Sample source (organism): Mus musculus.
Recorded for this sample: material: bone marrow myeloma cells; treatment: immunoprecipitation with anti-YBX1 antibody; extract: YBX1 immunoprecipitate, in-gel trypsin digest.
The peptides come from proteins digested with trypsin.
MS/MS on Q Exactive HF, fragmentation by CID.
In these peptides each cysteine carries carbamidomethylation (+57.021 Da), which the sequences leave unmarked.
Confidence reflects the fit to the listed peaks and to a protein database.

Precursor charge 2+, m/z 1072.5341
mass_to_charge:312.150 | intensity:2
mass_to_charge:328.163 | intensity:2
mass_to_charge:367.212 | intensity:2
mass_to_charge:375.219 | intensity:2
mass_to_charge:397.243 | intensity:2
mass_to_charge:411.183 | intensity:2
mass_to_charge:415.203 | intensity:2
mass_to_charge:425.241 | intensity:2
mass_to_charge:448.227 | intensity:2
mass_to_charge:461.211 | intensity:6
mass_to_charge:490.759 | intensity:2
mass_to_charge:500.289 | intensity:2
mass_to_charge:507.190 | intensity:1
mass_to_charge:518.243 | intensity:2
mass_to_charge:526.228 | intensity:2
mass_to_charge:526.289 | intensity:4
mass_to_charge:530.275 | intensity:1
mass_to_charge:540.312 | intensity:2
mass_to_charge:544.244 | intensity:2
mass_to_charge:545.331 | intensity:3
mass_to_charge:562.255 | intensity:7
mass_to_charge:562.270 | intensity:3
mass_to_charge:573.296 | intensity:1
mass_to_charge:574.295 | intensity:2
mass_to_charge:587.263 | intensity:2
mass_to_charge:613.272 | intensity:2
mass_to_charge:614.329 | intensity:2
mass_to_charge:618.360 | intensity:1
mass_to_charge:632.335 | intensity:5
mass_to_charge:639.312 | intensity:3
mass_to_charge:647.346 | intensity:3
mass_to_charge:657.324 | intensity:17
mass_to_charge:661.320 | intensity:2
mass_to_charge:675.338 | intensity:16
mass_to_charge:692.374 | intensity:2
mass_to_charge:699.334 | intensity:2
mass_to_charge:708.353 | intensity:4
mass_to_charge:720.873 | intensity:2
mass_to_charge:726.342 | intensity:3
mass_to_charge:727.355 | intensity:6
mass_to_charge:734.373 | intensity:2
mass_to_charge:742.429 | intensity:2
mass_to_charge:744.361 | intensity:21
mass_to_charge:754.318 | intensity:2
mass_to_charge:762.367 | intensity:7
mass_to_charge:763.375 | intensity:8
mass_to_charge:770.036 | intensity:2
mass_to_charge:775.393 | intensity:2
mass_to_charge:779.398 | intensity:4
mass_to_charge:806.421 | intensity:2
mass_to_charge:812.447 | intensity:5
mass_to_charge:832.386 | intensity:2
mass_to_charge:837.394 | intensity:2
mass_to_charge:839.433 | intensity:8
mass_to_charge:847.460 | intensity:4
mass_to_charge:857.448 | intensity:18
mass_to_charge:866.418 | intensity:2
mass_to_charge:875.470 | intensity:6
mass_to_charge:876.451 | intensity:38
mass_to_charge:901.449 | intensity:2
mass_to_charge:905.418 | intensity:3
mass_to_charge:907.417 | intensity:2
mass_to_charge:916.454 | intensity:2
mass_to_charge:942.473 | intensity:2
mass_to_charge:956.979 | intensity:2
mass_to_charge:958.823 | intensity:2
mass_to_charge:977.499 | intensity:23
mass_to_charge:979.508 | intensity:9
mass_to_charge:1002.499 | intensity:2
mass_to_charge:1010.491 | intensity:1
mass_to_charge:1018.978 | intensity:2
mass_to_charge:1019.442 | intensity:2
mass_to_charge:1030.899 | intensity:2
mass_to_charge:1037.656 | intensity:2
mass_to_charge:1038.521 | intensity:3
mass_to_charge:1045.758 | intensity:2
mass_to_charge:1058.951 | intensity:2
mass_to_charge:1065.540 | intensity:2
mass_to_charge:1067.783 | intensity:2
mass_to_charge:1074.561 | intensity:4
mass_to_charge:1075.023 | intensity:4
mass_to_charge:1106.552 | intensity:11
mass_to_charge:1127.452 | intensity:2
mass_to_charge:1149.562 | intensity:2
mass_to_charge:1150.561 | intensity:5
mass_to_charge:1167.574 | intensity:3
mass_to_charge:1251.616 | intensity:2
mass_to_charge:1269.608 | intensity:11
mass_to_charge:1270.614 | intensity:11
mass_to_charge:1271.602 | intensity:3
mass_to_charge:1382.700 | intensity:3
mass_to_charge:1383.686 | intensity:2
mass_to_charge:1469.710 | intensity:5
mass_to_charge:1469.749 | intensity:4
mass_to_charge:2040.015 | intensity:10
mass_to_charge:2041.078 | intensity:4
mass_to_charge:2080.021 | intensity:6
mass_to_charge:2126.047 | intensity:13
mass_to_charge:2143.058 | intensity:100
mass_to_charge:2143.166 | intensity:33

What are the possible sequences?
MTLDTLSIYETPSM[Oxidation]GLLDK
Certainty: very strong
Other possibilities: none

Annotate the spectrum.
m/z 375.219: y3
m/z 545.331: y5
m/z 692.374: y6
m/z 779.398: y7
m/z 876.451: y8
m/z 977.499: y9
m/z 1106.552: y10
m/z 1269.608: y11
m/z 1382.700: y12
m/z 1469.710: y13
m/z 461.211: b4
m/z 562.255: b5
m/z 675.338: b6
m/z 762.367: b7
m/z 875.470: b8
m/z 1038.521: b9
m/z 1167.574: b10
m/z 1251.616: y11-H2O
m/z 328.163: b3-H2O
m/z 544.244: b5-H2O
m/z 657.324: b6-H2O
m/z 744.361: b7-H2O
m/z 857.448: b8-H2O
m/z 1149.562: b10-H2O
m/z 647.346: a6
m/z 734.373: a7
m/z 847.460: a8
m/z 1270.614: y11 isotope

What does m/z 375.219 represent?
The identity of the m/z 375.219 peak is y3: the last 3 residues (LDK), charge 1+.

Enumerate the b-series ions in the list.
b4, b5, b6, b7, b8, b9 and b10.

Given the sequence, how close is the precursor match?
The error is +5.0 ppm relative to the theoretical m/z of 1072.5287.